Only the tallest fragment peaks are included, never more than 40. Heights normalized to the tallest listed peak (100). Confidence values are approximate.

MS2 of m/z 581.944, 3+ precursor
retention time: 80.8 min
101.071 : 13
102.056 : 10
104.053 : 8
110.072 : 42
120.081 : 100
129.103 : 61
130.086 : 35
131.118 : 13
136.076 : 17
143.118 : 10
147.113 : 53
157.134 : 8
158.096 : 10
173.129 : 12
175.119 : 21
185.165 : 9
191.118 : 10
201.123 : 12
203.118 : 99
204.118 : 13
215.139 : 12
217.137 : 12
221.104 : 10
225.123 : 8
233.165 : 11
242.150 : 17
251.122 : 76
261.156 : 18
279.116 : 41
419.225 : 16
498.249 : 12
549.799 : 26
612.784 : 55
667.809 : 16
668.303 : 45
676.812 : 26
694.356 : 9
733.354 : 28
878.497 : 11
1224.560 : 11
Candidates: {"FMIQGGDFTRGDGTGGK": 0.90}
Calculated mass: 1742.8046 Da | Bonds covered: 7 of 16 | Protein match: Peptidyl-prolyl cis-trans isomerase B (PPIB, P23284) | Species: Homo sapiens | Residues whose order the peaks leave open: F1-M2, G5-D7, F8-D12, G13-T14
Fragment ions:
101.071 : 13 = imm. Q
102.056 : 10 = ?
104.053 : 8 = imm. M
110.072 : 42 = ?
120.081 : 100 = imm. F
129.103 : 61 = y1-H2O+
130.086 : 35 = y1-NH3+
131.118 : 13 = ?
136.076 : 17 = ?
143.118 : 10 = ?
147.113 : 53 = y1+
157.134 : 8 = ?
158.096 : 10 = ?
173.129 : 12 = ?
175.119 : 21 = ?
185.165 : 9 = ?
191.118 : 10 = ?
201.123 : 12 = ?
203.118 : 99 = ?
204.118 : 13 = ?
215.139 : 12 = ?
217.137 : 12 = ?
221.104 : 10 = ?
225.123 : 8 = ?
233.165 : 11 = ?
242.150 : 17 = internal IQ
251.122 : 76 = a2+
261.156 : 18 = y3+
279.116 : 41 = b2+
419.225 : 16 = y5+
498.249 : 12 = y10++
549.799 : 26 = ?
612.784 : 55 = y13++
667.809 : 16 = y14-H2O++
668.303 : 45 = y14-NH3++
676.812 : 26 = y14++
694.356 : 9 = ?
733.354 : 28 = y15++
878.497 : 11 = ?
1224.560 : 11 = y13+

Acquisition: The specimen is from Homo sapiens. Proteomic profiling of purified human hepatocytes and the HepG2 hepatoma cell line. Runs appear to include lysate (L) and trypsin-digest (T) preparations across several sample batches. Sample conditions: method: Q Exactive, LC-MS/MS. Which fragmentation method? HCD.